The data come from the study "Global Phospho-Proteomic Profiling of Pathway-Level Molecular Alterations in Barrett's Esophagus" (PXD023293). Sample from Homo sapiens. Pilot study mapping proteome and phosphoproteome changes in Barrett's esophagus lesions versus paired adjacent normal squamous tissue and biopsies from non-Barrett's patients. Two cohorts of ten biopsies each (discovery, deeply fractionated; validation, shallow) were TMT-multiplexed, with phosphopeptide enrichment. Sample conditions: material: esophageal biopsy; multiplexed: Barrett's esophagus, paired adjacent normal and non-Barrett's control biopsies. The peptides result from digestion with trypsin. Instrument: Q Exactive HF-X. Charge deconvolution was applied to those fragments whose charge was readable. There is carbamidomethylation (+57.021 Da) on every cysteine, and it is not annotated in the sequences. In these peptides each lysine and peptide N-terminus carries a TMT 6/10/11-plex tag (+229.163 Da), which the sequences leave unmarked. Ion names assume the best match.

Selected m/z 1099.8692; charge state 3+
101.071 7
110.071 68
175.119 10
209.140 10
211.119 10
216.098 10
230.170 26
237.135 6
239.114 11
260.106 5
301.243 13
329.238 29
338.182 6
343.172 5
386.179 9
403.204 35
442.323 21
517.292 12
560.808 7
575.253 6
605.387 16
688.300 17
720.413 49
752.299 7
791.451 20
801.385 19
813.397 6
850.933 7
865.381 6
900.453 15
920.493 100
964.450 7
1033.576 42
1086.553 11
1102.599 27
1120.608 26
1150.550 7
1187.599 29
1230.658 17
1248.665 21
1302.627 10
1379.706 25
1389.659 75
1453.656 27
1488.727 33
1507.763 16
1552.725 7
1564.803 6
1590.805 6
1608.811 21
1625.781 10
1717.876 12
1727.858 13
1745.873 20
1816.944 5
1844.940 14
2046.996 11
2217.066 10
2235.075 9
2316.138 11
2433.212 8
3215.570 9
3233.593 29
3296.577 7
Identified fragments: 101.071 immonium Q; 110.071 immonium H; 175.119 y1; 209.140 internal HV-CO; 211.119 internal TH-CO; 216.098 internal SQ; 230.170 cleaved tag; 237.135 internal HV; 239.114 internal TH; 260.106 internal QM; 301.243 a1; 329.238 b1; 338.182 internal THV; 386.179 y3-NH3; 403.204 y3; 442.323 b2; 605.387 b3; 688.300 y6-CH4SO; 720.413 b4; 752.299 y6; 791.451 b5; 801.385 y7-CH4SO; 865.381 y7; 900.453 y8-CH4SO; 920.493 b6; 964.450 y8; 1033.576 b7; 1086.553 y10-CH4SO; 1102.599 b8-H2O; 1120.608 b8; 1150.550 y10; 1187.599 y11-CH4SO; 1230.658 b9-H2O; 1248.665 b9; 1302.627 y12-CH4SO; 1379.706 b10; 1389.659 y13-CH4SO; 1453.656 y13; 1488.727 y14-CH4SO; 1507.763 b11; 1552.725 y14; 1590.805 b12-H2O; 1608.811 b12; 1625.781 y15-CH4SO; 1717.876 a13; 1727.858 b13-H2O; 1745.873 b13; 1816.944 a14; 1844.940 b14; 2046.996 b16; 2217.066 b18-H2O; 2235.075 b18; 2316.138 b19-H2O; 2433.212 b20
First choice: VLYDAELSQMQTHVSDTSVVLSM[Oxidation]DNNR 0.99
Formula: C135[13C]4H226N37[15N]O50S2
Precursor mass error: +0.1 ppm
Explained intensity: 92%
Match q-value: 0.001
Species: Homo sapiens
Precursor neutral mass: 3296.586 Da
Order not shown by the fragments: S15-D16, S22-D24